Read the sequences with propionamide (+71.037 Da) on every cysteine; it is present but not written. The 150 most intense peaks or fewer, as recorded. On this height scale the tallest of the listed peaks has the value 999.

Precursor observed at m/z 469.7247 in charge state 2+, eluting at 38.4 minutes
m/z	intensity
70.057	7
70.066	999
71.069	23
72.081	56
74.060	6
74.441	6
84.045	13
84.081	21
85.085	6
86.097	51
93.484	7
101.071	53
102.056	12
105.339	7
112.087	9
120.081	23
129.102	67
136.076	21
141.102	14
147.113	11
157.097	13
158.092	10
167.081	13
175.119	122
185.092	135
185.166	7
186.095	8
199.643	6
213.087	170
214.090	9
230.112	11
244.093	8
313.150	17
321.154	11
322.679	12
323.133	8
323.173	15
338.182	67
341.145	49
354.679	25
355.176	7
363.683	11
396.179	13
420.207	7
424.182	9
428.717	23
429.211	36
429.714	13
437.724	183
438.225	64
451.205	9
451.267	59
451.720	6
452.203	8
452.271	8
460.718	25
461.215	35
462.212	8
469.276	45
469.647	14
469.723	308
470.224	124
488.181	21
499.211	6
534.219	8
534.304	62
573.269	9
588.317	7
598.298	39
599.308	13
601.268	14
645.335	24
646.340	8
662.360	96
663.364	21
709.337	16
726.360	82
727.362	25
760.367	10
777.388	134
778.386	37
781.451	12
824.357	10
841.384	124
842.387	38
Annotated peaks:
ion	m/z
y1	175.119
y2	338.182
y3	451.267
y4	598.298
y5	726.360
y5 2+	363.683
y6	841.384
b2	213.087
b3	341.145
b4	488.181
b5	601.268
y1-NH3	158.092
y2-NH3	321.154
y4-CH4SO	534.304
y5-CH4SO	662.360
y5-NH3	709.337
y6-CH4SO	777.388
y6-NH3	824.357
b3-H2O	323.133
b4-CH4SO	424.182
a2	185.092
a3	313.150
a5	573.269
p-CH4SO 2+	437.724
p-H2O 2+	460.718
p-NH3 2+	461.215
p 2+	469.723
int. DQ	244.093
imm P	70.066
imm Q-NH3	84.045
imm L/I	86.097
imm Q	101.071
imm R-NH3	112.087
imm Y	136.076
imm P isotope	71.069
a2 isotope	186.095
b2 isotope	214.090
p-CH4SO 2+ isotope	438.225
y3 isotope	452.271
p 2+ isotope	470.224
y5-CH4SO isotope	663.364
y5 isotope	727.362
y6-CH4SO isotope	778.386
y6 isotope	842.387
Assignment: PDQM[+15.9949]LYR [99%]
Modified residues: oxidation on M4; Share of listed intensity explained: 84%; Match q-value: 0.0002; Protein match: Cytochrome c oxidase subunit 7A2-like, mitochondrial (COX7A2L, Q3T061); Location: 82-88; Species: Bos taurus; Precursor neutral mass: 937.435 Da; Specificity: one end was not made by the enzyme

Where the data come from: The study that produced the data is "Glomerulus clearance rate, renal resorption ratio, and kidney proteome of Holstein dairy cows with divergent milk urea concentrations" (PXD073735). Taxon: Bos taurus. Experimental condition: strain: German Holstein; material: kidney cortex and medulla; medium: total mixed ration, 15% crude protein. Digested with trypsin. Run on Q Exactive HF.